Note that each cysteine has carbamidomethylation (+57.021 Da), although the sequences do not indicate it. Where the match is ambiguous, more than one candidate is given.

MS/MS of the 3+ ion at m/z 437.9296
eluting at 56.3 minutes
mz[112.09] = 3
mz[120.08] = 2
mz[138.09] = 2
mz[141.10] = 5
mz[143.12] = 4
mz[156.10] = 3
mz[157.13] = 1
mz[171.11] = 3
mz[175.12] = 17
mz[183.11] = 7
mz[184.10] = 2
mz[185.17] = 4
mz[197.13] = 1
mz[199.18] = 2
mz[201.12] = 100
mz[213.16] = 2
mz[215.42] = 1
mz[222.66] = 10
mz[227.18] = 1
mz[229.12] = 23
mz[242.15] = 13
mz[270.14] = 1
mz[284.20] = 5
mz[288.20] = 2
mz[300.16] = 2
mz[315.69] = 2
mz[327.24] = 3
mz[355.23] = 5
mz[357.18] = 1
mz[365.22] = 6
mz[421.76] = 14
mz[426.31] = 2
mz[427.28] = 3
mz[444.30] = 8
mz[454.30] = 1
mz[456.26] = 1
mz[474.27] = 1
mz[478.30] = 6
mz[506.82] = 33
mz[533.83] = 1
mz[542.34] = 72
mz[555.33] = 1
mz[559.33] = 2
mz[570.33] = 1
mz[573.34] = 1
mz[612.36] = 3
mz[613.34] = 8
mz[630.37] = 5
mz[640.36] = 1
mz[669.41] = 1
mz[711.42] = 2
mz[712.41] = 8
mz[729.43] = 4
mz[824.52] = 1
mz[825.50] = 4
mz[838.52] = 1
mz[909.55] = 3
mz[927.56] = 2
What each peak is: [(112.09, "R-NH3 immonium"), (143.12, "GL-CO internal"), (171.11, "GL internal"), (175.12, "y1+"), (185.17, "LV-CO internal"), (199.18, "LL-CO internal"), (201.12, "a2+"), (213.16, "LV internal"), (222.66, "y3++"), (227.18, "LL internal"), (229.12, "b2+"), (242.15, "LAG internal"), (284.20, "GLL internal"), (300.16, "b3+"), (315.69, "y5++"), (355.23, "LAGL internal"), (357.18, "b4+"), (365.22, "y6++"), (421.76, "y7++"), (427.28, "y3-NH3+"), (444.30, "y3+"), (456.26, "ADLR internal"), (478.30, "y8++"), (506.82, "y9++"), (542.34, "y10++"), (559.33, "y4+"), (612.36, "y5-H2O+"), (613.34, "y5-NH3+"), (630.37, "y5+"), (711.42, "y6-H2O+"), (712.41, "y6-NH3+"), (729.43, "y6+"), (824.52, "y7-H2O+"), (825.50, "y7-NH3+")]
Sequence: DLAGLLVADLRR (0.99)
Mods: none | Molecular formula: C57H102N18O17 | Calculated mass: 1310.7670 Da | Precursor mass error: -0.0 ppm | Cleavages seen: 9 of 11 | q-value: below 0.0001 | Measured neutral mass: 1310.767 Da | Residues the ladder does not order: D1-L2, L10-R11

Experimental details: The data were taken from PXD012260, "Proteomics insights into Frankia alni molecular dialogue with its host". organism=Frankia alni ACN14a. Sample details: strain: ACN14a. Cleaved with trypsin. MS/MS acquired on Q Exactive.